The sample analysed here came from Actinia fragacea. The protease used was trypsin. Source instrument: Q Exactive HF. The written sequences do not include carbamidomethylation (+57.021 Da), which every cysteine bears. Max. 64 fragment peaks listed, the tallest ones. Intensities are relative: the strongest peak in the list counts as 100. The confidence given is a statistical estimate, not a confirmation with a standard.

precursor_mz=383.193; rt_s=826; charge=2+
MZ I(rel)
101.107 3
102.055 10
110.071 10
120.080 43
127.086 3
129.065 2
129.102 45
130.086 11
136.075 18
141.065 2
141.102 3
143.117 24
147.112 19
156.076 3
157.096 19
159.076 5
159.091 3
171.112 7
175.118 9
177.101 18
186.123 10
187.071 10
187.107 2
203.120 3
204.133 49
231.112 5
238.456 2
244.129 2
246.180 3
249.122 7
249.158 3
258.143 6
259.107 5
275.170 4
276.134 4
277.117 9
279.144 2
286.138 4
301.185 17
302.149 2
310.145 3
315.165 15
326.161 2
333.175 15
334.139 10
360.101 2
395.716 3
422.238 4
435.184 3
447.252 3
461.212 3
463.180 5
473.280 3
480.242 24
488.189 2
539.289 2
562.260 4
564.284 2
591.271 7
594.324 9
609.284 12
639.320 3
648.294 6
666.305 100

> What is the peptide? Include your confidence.
VGEFEGK
Posterior probability: 99%

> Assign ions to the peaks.
imm(K) at 101.11; imm(E) at 102.06; imm(F) at 120.08; a2 at 129.10; y1-NH3 at 130.09; y1 at 147.11; b2 at 157.10; int. GE-CO at 159.08; y2-H2O at 186.12; int. GE at 187.07; y2-NH3 at 187.11; y2 at 204.13; int. EF-CO at 249.12; a3 at 258.14; int. EF-H2O at 259.11; int. EF at 277.12; b3 at 286.14; y3-H2O at 315.17; y3 at 333.18; int. GEF at 334.14; int. GEFE at 463.18; y4 at 480.24; y5-H2O at 591.27; y5 at 609.28; y6-H2O at 648.29; y6 at 666.31

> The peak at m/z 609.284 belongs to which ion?
m/z 609.284 is due to y5, that is, the last 5 residues (EFEGK), charge 1+.